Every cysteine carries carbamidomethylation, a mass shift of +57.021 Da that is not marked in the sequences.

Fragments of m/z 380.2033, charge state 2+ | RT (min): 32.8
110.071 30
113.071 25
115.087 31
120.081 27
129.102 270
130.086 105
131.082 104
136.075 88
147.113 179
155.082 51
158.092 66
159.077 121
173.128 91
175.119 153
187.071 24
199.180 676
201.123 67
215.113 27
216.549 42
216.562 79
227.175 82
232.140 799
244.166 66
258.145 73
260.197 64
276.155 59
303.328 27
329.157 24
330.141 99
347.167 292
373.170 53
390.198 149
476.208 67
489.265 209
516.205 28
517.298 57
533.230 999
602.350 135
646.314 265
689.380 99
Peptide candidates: {"IIGEN[+0.9840]GR": 0.98}
Precursor mass error: -0.3 ppm
Explained intensity: 63%
Bonds covered: 6 of 6
Observed mass: 758.392 Da
Order taken from the database: none
Assignments: 175.119 = y1 | 232.140 = y2 | 347.167 = y3 | 476.208 = y4 | 533.230 = y5 | 646.314 = y6 | 227.175 = b2 | 158.092 = y1-NH3 | 215.113 = y2-NH3 | 329.157 = y3-H2O | 330.141 = y3-NH3 | 516.205 = y5-NH3 | 199.180 = a2 | 159.077 = int. GE-CO | 187.071 = int. GE

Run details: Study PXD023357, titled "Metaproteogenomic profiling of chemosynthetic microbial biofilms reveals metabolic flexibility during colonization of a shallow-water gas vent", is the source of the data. Sample details: organism: microbial mat metagenome (Epsilon- and Gammaproteobacteria); material: filamentous microbial biofilm; setting: shallow-water marine gas vent, about 3 m depth; extract: total protein, Laemmli buffer and urea, in-gel trypsin digest; method: label-free nanoLC-MS/MS, C18, Q Exactive HF, data-dependent acquisition. The protease here was trypsin.